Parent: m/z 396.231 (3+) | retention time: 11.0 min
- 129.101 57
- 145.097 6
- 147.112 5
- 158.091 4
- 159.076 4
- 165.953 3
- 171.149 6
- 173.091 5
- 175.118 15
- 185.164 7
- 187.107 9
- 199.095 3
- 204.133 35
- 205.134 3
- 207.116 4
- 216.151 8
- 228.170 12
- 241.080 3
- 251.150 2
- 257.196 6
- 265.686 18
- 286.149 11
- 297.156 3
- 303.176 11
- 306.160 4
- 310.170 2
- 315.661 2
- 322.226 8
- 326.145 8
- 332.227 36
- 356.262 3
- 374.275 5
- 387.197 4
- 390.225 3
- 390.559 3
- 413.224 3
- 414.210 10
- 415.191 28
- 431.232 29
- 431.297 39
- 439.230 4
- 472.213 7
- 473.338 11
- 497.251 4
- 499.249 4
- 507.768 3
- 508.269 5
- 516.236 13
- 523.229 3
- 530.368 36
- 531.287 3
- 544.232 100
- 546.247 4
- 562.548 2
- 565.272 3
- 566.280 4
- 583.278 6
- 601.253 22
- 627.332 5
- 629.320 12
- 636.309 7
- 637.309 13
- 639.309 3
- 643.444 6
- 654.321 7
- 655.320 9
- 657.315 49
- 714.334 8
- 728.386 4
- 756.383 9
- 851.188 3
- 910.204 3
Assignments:
| m/z | ion |
|---|---|
| 147.112 | y1 +K |
| 332.227 | y2 +K[+57.0215] |
| 431.297 | y3 +V |
| 216.151 | y3++ |
| 530.368 | y4 +V |
| 265.686 | y4++ |
| 643.444 | y5 +I |
| 322.226 | y5++ |
| 286.149 | b2 +RE |
| 415.191 | b3 +E |
| 544.232 | b4 +E |
| 657.315 | b5 +I |
| 756.383 | b6 +V |
| 129.101 | y1-H2O |
| 199.095 | b3-H2O++ |
| 639.309 | b5-H2O |
| 387.197 | a3 |
| 516.236 | a4 |
| 629.320 | a5 |
| 728.386 | a6 |
| 390.225 | parent-H2O+++ |
| 390.559 | parent-H2O+++ isotope |
Interpretation: REEEIVVK[+57.0215]K 55%; or REEEIVVKK[+57.0215] 15%
The site of the modification is ambiguous.
Observed mass: 1185.671 Da

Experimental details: Sample organism: Caenorhabditis elegans. Recorded for this sample: material: embryos; treatment: heat stress (26 °C); extract: GFP-Trap immunoprecipitation. Proteolysis: trypsin. Data were collected with HCD fragmentation on Orbitrap Exploris 480.